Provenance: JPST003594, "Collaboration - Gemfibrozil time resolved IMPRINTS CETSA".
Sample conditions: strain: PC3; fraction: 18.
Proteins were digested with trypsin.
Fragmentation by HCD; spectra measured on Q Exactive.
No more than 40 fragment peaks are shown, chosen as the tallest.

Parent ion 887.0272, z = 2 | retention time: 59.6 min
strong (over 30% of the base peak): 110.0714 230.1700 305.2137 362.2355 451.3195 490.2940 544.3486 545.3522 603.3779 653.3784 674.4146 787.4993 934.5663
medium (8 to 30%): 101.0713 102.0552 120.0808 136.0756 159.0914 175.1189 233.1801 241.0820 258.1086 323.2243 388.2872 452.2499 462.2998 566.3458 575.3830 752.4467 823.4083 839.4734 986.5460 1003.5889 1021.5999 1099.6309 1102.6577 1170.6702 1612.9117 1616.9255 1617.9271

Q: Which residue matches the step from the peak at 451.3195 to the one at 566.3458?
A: The spacing comes out at 115.0263. That corresponds to aspartate (D), residue mass 115.0269.

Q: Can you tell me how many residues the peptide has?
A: 11 residues.

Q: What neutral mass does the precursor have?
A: It is 1772.040 Da, since (m/z − 1.00728) × 2 gives that value.

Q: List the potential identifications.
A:
1. (tmtpro)-GQLALFSVSDK(tmtpro) (confident)

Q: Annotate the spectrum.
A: y1 +K(tmtpro) (451.3195); y2 +D (566.3458); y3 +S (653.3784); y4 +V (752.4467); y5 +S (839.4734); y6 +F (986.5460); y7 +L (1099.6309); y8 +A (1170.6702); b1 +(tmtpro)-G (362.2355); b2 +Q (490.2940); b3 +L (603.3779); b4 +A (674.4146); b5 +L (787.4993); b6 +F (934.5663); b7 +S (1021.5999); b7-18 (1003.5889); b8-18 (1102.6577); a2 (462.2998); a3 (575.3830); imm Q (101.0713); imm F (120.0808); tag ion (305.2137)

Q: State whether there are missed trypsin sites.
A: It has none.

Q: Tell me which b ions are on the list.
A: b1, b2, b3, b4, b5, b6 and b7.

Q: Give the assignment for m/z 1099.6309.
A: At m/z 1099.6309: y7, corresponding to the last 7 residues (LFSVSDK), charge 1+.

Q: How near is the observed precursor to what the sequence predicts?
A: The error is +3.9 ppm, given a calculated m/z of 887.0237.